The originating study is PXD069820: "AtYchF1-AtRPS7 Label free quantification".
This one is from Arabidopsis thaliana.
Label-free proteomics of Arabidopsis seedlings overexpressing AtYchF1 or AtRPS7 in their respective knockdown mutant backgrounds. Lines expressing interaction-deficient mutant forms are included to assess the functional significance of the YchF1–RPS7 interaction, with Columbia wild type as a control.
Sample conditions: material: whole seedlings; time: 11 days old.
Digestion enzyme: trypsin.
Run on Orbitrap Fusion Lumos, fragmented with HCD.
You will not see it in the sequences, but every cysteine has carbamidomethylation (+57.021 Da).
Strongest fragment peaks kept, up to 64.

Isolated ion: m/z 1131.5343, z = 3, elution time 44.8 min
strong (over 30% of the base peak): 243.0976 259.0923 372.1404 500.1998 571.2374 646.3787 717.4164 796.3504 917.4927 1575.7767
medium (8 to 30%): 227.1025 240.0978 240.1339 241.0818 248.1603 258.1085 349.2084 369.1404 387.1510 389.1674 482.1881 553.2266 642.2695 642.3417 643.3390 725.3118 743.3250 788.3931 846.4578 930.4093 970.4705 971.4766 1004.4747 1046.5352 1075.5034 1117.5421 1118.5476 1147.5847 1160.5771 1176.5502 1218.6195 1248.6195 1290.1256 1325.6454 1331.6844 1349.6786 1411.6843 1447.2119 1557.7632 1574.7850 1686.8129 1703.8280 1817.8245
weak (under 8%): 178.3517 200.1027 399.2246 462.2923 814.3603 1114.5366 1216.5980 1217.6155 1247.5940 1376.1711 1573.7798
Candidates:
* [Acetyl]-AEEQAATAMETSAVEKQPETTTEAEAPSLTTK [99%]
Mods: acetylation on the N-terminus; Calculated monoisotopic mass: 3391.5825 Da; Share of listed intensity explained: 80%; Neutral mass: 3391.581 Da
Fragment matches:
* 248.1603 = y2
* 349.2084 = y3
* 462.2923 = y4
* 646.3787 = y6
* 717.4164 = y7
* 846.4578 = y8
* 917.4927 = y9
* 1046.5352 = y10
* 1147.5847 = y11
* 1349.6786 = y13
* 1575.7767 = y15
* 788.3931 = y15^2
* 1703.8280 = y16
* 1290.1256 = y24^2
* 1325.6454 = y25^2
* 1376.1711 = y26^2
* 1411.6843 = y27^2
* 1447.2119 = y28^2
* 243.0976 = b2
* 372.1404 = b3
* 500.1998 = b4
* 571.2374 = b5
* 642.2695 = b6
* 743.3250 = b7
* 814.3603 = b8
* 1817.8245 = b17
* 1557.7632 = y15-H2O
* 1686.8129 = y16-NH3
* 482.1881 = b4-H2O
* 553.2266 = b5-H2O
* 725.3118 = b7-H2O
* 796.3504 = b8-H2O
* 200.1027 = internal QA
* 227.1025 = internal PE
* 240.0978 = internal EQ-H2O
* 241.0818 = internal EE-H2O
* 258.1085 = internal EQ
* 259.0923 = internal EE
* 369.1404 = internal EEQ-H2O
* 387.1510 = internal EEQ
* 389.1674 = internal ETSA
* 399.2246 = internal PSLT